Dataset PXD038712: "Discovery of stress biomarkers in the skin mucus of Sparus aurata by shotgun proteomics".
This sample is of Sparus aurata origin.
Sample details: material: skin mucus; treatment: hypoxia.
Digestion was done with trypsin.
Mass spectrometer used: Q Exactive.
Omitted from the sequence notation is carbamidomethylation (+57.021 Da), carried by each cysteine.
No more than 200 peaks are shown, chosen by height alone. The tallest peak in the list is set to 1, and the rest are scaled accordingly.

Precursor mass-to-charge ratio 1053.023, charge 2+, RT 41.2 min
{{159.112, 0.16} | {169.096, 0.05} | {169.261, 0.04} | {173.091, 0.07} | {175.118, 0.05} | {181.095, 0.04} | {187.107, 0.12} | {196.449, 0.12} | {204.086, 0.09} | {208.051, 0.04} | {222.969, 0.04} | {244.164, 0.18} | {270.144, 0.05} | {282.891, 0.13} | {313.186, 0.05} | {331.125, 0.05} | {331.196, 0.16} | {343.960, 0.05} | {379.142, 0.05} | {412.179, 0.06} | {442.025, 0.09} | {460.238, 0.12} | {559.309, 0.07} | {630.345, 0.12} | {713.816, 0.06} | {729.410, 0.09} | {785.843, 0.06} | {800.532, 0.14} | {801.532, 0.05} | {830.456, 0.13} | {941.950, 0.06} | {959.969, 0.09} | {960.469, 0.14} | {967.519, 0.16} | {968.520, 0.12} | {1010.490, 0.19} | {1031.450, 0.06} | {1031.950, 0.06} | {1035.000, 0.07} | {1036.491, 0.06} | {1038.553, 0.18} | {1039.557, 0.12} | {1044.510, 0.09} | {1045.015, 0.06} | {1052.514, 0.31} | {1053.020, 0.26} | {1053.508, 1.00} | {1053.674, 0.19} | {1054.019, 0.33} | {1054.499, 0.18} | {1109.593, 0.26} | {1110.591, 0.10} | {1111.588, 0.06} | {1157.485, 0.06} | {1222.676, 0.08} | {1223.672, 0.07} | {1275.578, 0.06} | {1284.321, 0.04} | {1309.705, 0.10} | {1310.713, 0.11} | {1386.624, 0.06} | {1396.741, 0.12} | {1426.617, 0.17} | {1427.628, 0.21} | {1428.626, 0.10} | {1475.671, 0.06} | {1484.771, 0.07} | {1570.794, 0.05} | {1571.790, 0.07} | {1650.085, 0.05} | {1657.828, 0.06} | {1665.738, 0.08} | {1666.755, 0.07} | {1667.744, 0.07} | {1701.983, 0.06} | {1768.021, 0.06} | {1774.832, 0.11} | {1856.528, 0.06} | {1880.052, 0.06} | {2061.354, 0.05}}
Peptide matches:
  SVSSSSSSSSLAAHTVAVESPK - 0.99
Modified residues: none
Elemental formula: C86H145N25O36
Theoretical neutral mass: 2104.0284 Da
Cleavages seen: 16 of 21
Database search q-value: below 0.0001
Measured neutral mass: 2104.031 Da
Stretches of unproven order: S1-V2, P21-K22
Annotation:
a2: 159.112
b2-H2O: 169.096
b2: 187.107
y2: 244.164
y3-H2O: 313.186
y3: 331.196
y4: 460.238
y5: 559.309
y6: 630.345
y7: 729.410
y8: 830.456
y20^2: 959.969
y20^2 M+1: 960.469
y9: 967.519
y9 M+1: 968.520
y10: 1038.553
y10 M+1: 1039.557
precursor-NH3^2: 1044.510
precursor-NH3^2 M+1: 1045.015
precursor^2: 1053.020
y11: 1109.593
y11 M+1: 1110.591
y11 M+2: 1111.588
y12: 1222.676
y12 M+1: 1223.672
b14: 1275.578
y13: 1309.705
y13 M+1: 1310.713
y14: 1396.741
b16: 1475.671
y16: 1570.794
y16 M+1: 1571.790
y17: 1657.828
b19: 1774.832